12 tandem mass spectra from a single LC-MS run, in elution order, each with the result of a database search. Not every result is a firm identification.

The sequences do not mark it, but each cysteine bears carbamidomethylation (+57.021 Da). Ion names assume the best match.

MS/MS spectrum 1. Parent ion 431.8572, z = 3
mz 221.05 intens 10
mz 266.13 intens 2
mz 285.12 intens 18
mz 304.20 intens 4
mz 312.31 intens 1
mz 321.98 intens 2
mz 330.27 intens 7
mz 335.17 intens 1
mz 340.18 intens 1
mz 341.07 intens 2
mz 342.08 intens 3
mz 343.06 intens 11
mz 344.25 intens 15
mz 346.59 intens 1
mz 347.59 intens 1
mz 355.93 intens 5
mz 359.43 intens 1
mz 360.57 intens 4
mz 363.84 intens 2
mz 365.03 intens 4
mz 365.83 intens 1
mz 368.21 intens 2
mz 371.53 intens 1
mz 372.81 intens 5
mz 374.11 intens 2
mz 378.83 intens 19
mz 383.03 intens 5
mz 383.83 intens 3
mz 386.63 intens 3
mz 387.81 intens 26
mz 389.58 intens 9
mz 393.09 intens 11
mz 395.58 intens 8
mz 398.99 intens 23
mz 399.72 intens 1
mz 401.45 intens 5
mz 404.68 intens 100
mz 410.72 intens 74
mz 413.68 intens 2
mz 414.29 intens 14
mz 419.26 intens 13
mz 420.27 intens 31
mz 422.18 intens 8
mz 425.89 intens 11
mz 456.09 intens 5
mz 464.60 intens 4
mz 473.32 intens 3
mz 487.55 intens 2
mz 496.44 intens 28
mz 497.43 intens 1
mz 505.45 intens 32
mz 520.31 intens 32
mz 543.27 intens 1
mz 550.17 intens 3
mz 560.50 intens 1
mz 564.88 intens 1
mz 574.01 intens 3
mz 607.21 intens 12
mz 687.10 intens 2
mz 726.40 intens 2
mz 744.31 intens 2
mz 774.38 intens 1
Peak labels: 520.31 [y(4)+]; 607.21 [y(5)+]; 372.81 [y(6)++]; 505.45 [y(8)++]; 574.01 [y(9)++]; 285.12 [b(2)+]; 422.18 [b(3)+]; 550.17 [b(4)+]; 687.10 [b(5)+]; 344.25 [b(5)++]; 387.81 [b(6)++]; 496.44 [y(8)-H2O++]; 378.83 [b(6)-H2O++]; 425.89 [parent-H2O+++]
Putative peptide: M[Oxidation]HHQHSPTM[Oxidation]R, almost certain
PTMs: oxidation on M1 and oxidation on M9; Measured neutral mass: 1292.550 Da

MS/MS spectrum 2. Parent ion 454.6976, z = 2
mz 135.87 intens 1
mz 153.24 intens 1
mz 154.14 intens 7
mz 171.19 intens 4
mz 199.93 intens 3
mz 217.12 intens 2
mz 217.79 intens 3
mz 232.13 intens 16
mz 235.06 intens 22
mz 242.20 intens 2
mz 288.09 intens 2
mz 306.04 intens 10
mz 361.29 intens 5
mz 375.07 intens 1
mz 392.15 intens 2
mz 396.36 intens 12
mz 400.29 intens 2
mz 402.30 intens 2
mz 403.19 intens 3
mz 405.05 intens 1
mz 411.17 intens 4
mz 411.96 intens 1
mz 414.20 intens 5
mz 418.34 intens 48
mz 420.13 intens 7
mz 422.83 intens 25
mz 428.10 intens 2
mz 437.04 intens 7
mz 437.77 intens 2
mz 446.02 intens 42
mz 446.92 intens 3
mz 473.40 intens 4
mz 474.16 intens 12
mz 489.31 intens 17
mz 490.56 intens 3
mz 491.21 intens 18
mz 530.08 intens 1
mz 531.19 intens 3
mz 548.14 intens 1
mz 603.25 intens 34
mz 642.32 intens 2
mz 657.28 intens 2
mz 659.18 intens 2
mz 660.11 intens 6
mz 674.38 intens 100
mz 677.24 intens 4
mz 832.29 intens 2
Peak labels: 232.13 [y(2)+]; 361.29 [y(3)+]; 418.34 [y(4)+]; 489.31 [y(5)+]; 603.25 [y(6)+]; 674.38 [y(7)+]; 411.17 [y(8)++]; 235.06 [b(2)+]; 306.04 [b(3)+]; 420.13 [b(4)+]; 491.21 [b(5)+]; 677.24 [b(7)+]; 657.28 [y(7)-NH3+]; 288.09 [b(3)-H2O+]; 403.19 [b(4)-NH3+]; 474.16 [b(5)-NH3+]; 531.19 [b(6)-NH3+]; 392.15 [a(4)+]; 446.02 [parent-H2O++]
Putative peptide: SM[Oxidation]ANAGEGR, almost certain
PTMs: oxidation on M2; Measured neutral mass: 907.381 Da

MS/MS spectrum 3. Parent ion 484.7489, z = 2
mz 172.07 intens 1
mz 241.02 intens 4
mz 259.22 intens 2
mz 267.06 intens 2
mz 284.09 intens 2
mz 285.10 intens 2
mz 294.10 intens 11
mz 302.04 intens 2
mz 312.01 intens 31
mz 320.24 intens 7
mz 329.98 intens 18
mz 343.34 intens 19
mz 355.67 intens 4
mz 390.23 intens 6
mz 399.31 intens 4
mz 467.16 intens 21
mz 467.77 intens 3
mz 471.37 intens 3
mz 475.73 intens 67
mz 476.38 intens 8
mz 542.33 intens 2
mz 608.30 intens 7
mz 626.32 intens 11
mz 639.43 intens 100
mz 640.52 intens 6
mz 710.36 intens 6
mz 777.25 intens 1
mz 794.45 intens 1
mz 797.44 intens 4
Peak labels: 343.34 [y(3)+]; 471.37 [y(4)+]; 542.33 [y(5)+]; 639.43 [y(6)+]; 320.24 [y(6)++]; 710.36 [y(7)+]; 355.67 [y(7)++]; 797.44 [y(8)+]; 172.07 [b(2)+]; 259.22 [b(3)+]; 329.98 [b(4)+]; 626.32 [b(7)+]; 794.45 [b(9)+]; 241.02 [b(3)-H2O+]; 312.01 [b(4)-H2O+]; 608.30 [b(7)-H2O+]; 475.73 [parent-H2O++]; 640.52 [y(6)+ iso1]
Putative peptide: GNSAPAQPAR, almost certain
PTMs: none; Measured neutral mass: 967.483 Da

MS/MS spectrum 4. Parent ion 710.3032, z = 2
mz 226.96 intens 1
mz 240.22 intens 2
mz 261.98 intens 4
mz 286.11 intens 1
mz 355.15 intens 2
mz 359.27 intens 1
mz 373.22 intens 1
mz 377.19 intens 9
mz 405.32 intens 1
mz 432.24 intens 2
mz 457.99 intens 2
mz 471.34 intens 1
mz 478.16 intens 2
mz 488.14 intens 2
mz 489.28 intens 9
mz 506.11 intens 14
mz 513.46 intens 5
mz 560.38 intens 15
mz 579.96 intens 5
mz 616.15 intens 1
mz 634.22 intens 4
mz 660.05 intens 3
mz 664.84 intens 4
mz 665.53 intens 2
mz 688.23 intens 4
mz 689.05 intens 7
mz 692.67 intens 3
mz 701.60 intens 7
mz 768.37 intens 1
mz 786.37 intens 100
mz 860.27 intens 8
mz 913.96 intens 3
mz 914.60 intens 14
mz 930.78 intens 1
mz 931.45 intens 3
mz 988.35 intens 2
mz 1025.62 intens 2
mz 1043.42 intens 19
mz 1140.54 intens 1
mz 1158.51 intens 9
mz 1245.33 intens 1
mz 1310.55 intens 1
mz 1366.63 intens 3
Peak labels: 432.24 [y(3)+]; 489.28 [y(4)+]; 560.38 [y(5)+]; 786.37 [y(7)+]; 914.60 [y(8)+]; 457.99 [y(8)++]; 1043.42 [y(9)+]; 1158.51 [y(10)+]; 579.96 [y(10)++]; 660.05 [y(11)++]; 261.98 [b(2)+]; 377.19 [b(3)+]; 506.11 [b(4)+]; 634.22 [b(5)+]; 860.27 [b(7)+]; 931.45 [b(8)+]; 988.35 [b(9)+]; 513.46 [y(9)-H2O++]; 488.14 [b(4)-H2O+]; 478.16 [a(4)+]
Putative peptide: TCDEKPEAGPCR, almost certain
PTMs: only the fixed ones; Measured neutral mass: 1418.592 Da

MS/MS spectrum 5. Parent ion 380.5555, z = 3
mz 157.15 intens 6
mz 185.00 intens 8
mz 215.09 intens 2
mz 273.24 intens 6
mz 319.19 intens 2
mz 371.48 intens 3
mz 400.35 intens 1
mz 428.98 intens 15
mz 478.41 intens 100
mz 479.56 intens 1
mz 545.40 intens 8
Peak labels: 428.98 [y(8)++]; 478.41 [y(9)++]; 185.00 [b(2)+]; 215.09 [b(5)++]; 157.15 [a(2)+]
Putative peptide: AIVGSRPSPQK, highly likely
PTMs: none; Measured neutral mass: 1138.645 Da

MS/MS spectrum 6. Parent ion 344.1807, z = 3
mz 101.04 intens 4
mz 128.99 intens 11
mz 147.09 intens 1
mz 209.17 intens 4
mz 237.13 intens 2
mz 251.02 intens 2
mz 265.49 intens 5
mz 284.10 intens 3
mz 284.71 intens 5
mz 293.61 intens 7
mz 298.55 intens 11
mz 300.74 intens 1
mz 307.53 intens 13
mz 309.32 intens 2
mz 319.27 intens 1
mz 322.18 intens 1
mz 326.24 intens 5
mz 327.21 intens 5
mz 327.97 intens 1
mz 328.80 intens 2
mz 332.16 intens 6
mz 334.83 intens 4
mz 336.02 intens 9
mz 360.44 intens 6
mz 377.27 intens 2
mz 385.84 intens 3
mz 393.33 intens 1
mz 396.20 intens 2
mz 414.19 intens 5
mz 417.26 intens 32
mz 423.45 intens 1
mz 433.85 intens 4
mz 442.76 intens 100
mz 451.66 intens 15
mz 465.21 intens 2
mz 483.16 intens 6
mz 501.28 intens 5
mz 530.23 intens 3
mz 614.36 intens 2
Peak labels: no ion series assigned
Putative peptide: unassigned
Measured neutral mass: 1029.520 Da

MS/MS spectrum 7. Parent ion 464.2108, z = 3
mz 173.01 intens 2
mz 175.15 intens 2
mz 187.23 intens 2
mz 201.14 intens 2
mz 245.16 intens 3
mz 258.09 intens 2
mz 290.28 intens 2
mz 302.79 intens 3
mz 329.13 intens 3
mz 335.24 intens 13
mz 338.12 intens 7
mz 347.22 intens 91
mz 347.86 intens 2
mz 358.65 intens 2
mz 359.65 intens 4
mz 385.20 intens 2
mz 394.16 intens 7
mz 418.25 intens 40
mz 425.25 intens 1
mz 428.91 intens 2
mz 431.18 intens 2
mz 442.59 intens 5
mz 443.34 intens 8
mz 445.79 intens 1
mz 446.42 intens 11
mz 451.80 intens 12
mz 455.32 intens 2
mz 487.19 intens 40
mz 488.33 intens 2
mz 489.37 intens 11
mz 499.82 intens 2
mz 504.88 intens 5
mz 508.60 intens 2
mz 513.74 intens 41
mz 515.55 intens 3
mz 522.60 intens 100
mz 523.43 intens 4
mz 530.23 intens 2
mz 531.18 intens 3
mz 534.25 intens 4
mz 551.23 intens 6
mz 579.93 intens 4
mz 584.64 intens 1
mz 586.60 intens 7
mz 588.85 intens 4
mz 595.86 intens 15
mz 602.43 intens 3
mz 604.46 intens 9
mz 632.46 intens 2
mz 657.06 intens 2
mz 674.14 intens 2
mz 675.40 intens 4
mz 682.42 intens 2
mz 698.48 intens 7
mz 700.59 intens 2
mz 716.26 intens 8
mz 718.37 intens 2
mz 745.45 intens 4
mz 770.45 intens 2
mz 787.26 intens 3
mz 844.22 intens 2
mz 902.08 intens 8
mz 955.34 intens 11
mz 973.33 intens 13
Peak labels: 290.28 [y(2)+]; 347.22 [y(3)+]; 418.25 [y(4)+]; 489.37 [y(5)+]; 245.16 [y(5)++]; 604.46 [y(6)+]; 302.79 [y(6)++]; 675.40 [y(7)+]; 338.12 [y(7)++]; 595.86 [y(13)++]; 201.14 [b(2)+]; 258.09 [b(3)+]; 443.34 [b(5)+]; 530.23 [b(6)+]; 716.26 [b(8)+]; 451.80 [b(10)++]; 973.33 [b(11)+]; 487.19 [b(11)++]; 522.60 [b(12)++]; 955.34 [b(11)-H2O+]; 513.74 [b(12)-H2O++]
Putative peptide: SLGANSGEADAAGDR, almost certain
PTMs: none; Measured neutral mass: 1389.611 Da

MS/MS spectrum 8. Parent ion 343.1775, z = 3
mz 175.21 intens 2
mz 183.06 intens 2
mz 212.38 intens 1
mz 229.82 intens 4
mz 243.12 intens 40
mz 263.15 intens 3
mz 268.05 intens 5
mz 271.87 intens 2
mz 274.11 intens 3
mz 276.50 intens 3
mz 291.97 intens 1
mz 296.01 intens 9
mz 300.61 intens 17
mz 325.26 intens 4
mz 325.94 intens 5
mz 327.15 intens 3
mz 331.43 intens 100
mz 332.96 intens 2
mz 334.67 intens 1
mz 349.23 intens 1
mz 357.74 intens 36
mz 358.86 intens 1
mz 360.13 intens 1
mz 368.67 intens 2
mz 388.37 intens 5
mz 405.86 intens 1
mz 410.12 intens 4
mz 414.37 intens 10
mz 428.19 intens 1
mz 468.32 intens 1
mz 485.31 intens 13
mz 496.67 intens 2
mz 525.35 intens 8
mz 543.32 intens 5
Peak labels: 388.37 [y(3)+]; 485.31 [y(4)+]; 243.12 [y(4)++]; 300.61 [y(5)++]; 357.74 [y(6)++]; 414.37 [y(7)++]; 543.32 [b(5)+]; 263.15 [b(5)-H2O++]
Putative peptide: EAINDPNVR, almost certain
PTMs: none; Measured neutral mass: 1026.511 Da

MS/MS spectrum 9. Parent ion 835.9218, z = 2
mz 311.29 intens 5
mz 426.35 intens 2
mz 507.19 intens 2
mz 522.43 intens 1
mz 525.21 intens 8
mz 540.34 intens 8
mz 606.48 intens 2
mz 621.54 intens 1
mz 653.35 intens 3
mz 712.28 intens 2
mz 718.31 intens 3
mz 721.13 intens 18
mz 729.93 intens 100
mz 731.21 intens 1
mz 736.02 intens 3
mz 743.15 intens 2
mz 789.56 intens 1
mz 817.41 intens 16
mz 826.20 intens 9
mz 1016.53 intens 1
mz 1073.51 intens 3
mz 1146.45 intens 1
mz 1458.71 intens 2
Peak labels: 817.41 [y(8)+]; 1458.71 [y(14)+]; 729.93 [y(14)++]; 525.21 [b(5)+]; 507.19 [b(5)-H2O+]; 721.13 [y(14)-H2O++ or y(14)-NH3++]
Putative peptide: VIPNTNTNSPSTNSPK, highly likely
PTMs: none; Measured neutral mass: 1669.829 Da

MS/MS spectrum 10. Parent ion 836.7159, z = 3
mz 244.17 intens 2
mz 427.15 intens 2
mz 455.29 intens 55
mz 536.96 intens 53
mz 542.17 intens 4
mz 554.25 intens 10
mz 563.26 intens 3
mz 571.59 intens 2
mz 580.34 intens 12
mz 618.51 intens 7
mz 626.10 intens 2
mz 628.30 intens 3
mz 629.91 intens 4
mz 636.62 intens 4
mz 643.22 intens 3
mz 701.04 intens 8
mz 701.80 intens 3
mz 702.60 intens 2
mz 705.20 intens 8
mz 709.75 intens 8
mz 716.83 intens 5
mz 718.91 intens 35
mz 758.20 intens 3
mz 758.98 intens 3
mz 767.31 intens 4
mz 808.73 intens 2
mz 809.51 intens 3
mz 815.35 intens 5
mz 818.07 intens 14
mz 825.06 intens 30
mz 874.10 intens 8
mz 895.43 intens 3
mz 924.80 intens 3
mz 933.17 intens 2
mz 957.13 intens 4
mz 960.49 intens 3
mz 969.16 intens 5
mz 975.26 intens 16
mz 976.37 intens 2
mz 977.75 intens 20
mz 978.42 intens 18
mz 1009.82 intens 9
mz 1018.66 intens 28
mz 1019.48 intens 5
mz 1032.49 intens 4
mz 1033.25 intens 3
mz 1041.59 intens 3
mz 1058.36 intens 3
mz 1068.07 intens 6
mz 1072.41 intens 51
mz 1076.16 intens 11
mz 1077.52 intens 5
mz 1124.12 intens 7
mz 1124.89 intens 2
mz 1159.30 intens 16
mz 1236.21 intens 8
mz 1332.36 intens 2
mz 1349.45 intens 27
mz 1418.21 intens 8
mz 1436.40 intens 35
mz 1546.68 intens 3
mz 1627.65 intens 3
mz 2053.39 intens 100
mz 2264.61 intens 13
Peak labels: 244.17 [y(2)+]; 455.29 [y(4)+]; 554.25 [y(5)+]; 701.04 [y(6)+]; 815.35 [y(7)+]; 1072.41 [y(9)+]; 1159.30 [y(10)+]; 580.34 [y(10)++]; 636.62 [y(11)++]; 716.83 [y(12)++]; 818.07 [y(14)++]; 933.17 [y(16)++]; 1041.59 [y(18)++]; 427.15 [b(5)+]; 542.17 [b(6)+]; 643.22 [b(7)+]; 874.10 [b(9)+]; 1076.16 [b(11)+]; 1236.21 [b(12)+]; 618.51 [b(12)++]; 1349.45 [b(13)+]; 1436.40 [b(14)+]; 718.91 [b(14)++]; 977.75 [b(18)++]; 2053.39 [b(19)+]; 2264.61 [b(21)+]; 808.73 [y(14)-H2O++]; 626.10 [b(7)-NH3+]; 1058.36 [b(11)-H2O+]; 1332.36 [b(13)-NH3+]; 1418.21 [b(14)-H2O+]; 709.75 [b(14)-H2O++]; 536.96 [y(9)++ or y(5)-NH3+]; 975.26 [y(8)+ or b(10)+]; 1018.66 [b(19)-H2O++ or b(19)-NH3++]
Putative peptide: IGNAADTCATTCLSPCNFVPNPK, almost certain
PTMs: only the fixed ones; Measured neutral mass: 2507.126 Da

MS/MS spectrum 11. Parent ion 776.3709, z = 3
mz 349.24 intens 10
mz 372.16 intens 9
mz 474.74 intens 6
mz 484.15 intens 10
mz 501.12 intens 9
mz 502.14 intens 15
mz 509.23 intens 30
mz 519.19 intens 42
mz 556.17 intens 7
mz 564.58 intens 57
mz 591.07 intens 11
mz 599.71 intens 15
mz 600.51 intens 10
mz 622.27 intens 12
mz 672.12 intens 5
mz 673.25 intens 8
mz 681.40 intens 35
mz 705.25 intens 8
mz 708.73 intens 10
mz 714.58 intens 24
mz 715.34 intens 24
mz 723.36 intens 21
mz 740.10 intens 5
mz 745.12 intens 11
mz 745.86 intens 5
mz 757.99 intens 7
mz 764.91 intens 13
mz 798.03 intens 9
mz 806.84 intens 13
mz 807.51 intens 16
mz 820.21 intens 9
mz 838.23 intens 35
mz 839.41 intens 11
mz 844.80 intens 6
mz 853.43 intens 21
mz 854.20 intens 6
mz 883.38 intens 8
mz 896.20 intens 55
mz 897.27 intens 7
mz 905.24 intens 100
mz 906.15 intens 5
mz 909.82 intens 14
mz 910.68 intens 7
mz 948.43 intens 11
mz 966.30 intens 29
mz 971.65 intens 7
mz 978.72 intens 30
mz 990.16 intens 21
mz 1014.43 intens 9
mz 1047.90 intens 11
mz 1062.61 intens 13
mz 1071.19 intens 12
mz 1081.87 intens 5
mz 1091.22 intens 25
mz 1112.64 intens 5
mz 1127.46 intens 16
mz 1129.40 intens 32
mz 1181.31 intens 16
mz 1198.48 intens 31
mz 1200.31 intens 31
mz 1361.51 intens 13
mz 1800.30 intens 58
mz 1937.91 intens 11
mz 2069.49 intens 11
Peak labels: 509.23 [y(4)+]; 622.27 [y(5)+]; 723.36 [y(6)+]; 838.23 [y(7)+]; 966.30 [y(8)+]; 484.15 [y(8)++]; 1129.40 [y(9)+]; 1200.31 [y(10)+]; 714.58 [y(12)++]; 806.84 [y(14)++]; 905.24 [y(16)++]; 978.72 [y(17)++]; 1071.19 [y(19)++]; 372.16 [b(4)+]; 519.19 [b(5)+]; 1014.43 [b(10)+]; 1127.46 [b(11)+]; 564.58 [b(11)++]; 1198.48 [b(12)+]; 599.71 [b(12)++]; 1361.51 [b(13)+]; 681.40 [b(13)++]; 745.12 [b(14)++]; 853.43 [b(16)++]; 909.82 [b(17)++]; 990.16 [b(18)++]; 1047.90 [b(19)++]; 1091.22 [b(20)++]; 820.21 [y(7)-H2O+]; 474.74 [y(8)-H2O++]; 501.12 [b(5)-H2O+]; 502.14 [b(5)-NH3+]; 883.38 [b(9)-NH3+]; 672.12 [b(13)-H2O++]; 1081.87 [b(20)-H2O++]; 349.24 [y(3)+ or b(7)-H2O++]; 839.41 [y(7)+ iso1]
Putative peptide: SVANFPVGQNIAYQDTICDSK, almost certain
PTMs: only the fixed ones; Measured neutral mass: 2326.091 Da

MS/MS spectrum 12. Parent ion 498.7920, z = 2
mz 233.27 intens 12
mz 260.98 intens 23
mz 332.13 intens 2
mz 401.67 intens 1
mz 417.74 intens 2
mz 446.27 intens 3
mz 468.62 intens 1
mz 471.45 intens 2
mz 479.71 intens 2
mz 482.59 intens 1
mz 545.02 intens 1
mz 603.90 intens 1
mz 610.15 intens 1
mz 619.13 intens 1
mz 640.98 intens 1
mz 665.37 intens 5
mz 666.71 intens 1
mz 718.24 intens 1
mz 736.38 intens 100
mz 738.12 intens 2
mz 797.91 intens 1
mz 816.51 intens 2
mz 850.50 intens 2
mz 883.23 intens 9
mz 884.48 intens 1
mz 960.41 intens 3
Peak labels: 665.37 [y(5)+]; 736.38 [y(6)+]; 883.23 [y(7)+]; 260.98 [b(2)+]; 850.50 [b(7)+]; 233.27 [a(2)+]
Putative peptide: IFAEYILK, highly likely
PTMs: none; Measured neutral mass: 995.569 Da

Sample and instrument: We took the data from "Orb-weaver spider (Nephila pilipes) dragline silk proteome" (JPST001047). Taxonomy: Nephila pilipes. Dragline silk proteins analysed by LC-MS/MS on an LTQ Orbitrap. Conditions of this sample: material: dragline silk. Enzymatic digestion was performed using trypsin. Spectra from LTQ Orbitrap. Fragment masses are of low resolution, good to about 0.5 m/z.